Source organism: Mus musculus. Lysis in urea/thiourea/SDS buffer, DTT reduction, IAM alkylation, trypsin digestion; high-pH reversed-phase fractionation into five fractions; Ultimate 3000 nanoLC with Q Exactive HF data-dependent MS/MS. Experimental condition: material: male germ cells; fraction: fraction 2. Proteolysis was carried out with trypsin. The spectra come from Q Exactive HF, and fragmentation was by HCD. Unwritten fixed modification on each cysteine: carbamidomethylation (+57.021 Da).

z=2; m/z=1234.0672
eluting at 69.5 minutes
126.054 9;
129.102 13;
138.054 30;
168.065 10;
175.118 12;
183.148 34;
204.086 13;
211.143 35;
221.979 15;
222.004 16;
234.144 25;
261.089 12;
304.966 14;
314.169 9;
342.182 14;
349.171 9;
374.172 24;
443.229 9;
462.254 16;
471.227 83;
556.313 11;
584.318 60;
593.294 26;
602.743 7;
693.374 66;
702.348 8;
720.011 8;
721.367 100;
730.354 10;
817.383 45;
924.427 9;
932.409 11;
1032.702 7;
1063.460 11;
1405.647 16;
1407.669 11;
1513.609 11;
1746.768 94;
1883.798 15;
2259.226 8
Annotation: {"129.102": "y1-H2O+", "183.148": "a2+", "211.143": "b2+", "234.144": "y2+", "261.089": "int ME", "342.182": "b3+", "349.171": "y3+", "374.172": "int IME", "443.229": "a4+", "462.254": "y4+", "471.227": "b4+", "556.313": "a5+", "584.318": "b5+", "593.294": "y5+", "693.374": "a6+", "721.367": "b6+", "730.354": "y6+", "817.383": "y7+", "932.409": "y8+", "1063.460": "y9+", "1405.647": "y12+", "1746.768": "y15+", "1883.798": "y16+"}
Suggested sequence: PIMELHPEDTLQMDSHMLDSK
P(correct): 99%
Elemental formula: C104H167N27O36S3
Calculated monoisotopic mass: 2466.1229 Da
Share of listed intensity explained: 79%
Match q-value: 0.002
Protein: Leucine carboxyl methyltransferase 1 (Lcmt1, A2RTH5)
Protein positions: 141-161
Taxon: Mus musculus
Observed mass: 2466.120 Da